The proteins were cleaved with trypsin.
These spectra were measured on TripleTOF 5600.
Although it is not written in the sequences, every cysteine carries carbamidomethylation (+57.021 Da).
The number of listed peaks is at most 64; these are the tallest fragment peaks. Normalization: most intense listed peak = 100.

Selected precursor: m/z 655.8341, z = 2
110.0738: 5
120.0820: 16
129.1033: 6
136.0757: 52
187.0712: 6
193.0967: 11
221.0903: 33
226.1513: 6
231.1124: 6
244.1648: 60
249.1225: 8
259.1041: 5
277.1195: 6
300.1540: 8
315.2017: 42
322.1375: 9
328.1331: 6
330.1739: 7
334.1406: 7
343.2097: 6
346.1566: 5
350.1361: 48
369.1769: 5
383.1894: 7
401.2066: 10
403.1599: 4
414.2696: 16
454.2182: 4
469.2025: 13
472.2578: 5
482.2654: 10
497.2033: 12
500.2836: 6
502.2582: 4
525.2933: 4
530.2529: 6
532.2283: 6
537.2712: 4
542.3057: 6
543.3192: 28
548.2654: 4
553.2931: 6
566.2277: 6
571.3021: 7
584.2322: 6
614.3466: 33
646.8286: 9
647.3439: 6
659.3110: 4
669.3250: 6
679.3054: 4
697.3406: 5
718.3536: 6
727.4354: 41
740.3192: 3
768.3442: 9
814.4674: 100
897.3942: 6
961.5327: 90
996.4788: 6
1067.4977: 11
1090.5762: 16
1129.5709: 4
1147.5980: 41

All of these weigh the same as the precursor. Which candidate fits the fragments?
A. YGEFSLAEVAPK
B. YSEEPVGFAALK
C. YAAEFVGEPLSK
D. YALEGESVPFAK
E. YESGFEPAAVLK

Option A: YGEFSLAEVAPK.

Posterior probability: 99%
Peak labels:
120.0820,imm. F
129.1033,y1-H2O
136.0757,imm. Y
187.0712,GE internal
193.0967,a2
221.0903,b2
244.1648,y2
249.1225,EF-CO internal
277.1195,EF internal
300.1540,AEV internal
315.2017,y3
322.1375,a3
334.1406,GEF internal
350.1361,b3
414.2696,y4
472.2578,y9-H2O(2+)
497.2033,b4
525.2933,y5-H2O
537.2712,y10-NH3(2+)
543.3192,y5
566.2277,b5-H2O
584.2322,b5
614.3466,y6
646.8286,prec-H2O(2+)
679.3054,b6-H2O
727.4354,y7
768.3442,b7
814.4674,y8
897.3942,b8
961.5327,y9
996.4788,b9
1067.4977,b10
1090.5762,y10
1129.5709,y11-H2O
1147.5980,y11